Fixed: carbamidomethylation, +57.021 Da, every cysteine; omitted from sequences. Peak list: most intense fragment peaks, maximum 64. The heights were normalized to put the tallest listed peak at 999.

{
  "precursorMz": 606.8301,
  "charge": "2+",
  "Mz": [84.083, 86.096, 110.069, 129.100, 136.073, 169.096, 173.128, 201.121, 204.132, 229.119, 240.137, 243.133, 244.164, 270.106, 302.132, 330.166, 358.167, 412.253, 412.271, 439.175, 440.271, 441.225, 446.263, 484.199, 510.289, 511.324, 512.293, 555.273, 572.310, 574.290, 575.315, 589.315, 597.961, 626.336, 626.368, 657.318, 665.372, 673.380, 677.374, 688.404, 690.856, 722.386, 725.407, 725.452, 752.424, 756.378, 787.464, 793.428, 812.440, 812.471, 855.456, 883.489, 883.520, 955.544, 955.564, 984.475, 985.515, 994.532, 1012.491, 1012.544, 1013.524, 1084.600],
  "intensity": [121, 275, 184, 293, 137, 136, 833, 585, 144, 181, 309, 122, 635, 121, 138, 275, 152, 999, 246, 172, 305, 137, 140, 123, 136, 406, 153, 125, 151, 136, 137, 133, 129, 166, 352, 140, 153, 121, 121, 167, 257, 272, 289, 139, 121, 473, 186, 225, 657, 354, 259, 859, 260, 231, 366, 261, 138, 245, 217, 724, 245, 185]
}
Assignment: SIEASVDVPAPK, firm
Mods: none | Molecular formula: C53H89N13O19 | Precursor error: +4.8 ppm | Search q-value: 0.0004 | From protein: Protein AHNAK2 (AHNAK2, Q8IVF2) | Measured neutral mass: 1211.646 Da | Order not shown by the fragments: S1-I2, P9-A10, P11-K12
Annotation: {"412.253": "y(4)", "883.489": "y(9)", "173.128": "a(2)", "1012.544": "y(10)", "812.440": "y(8)", "244.164": "y(2)", "201.121": "b(2)", "511.324": "y(5)", "129.100": "y(1)-H2O", "725.407": "y(7)", "86.096": "imm. L/I", "330.166": "b(3)", "994.532": "y(10)-H2O", "626.336": "y(6)", "302.132": "internal SVD", "169.096": "internal PA", "243.133": "internal IE"}

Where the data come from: Source species: Homo sapiens. Experimental condition: strain: TIG-120; material: dermal fibroblast cells. Digestion of the proteins employed trypsin. Run on TripleTOF 5600.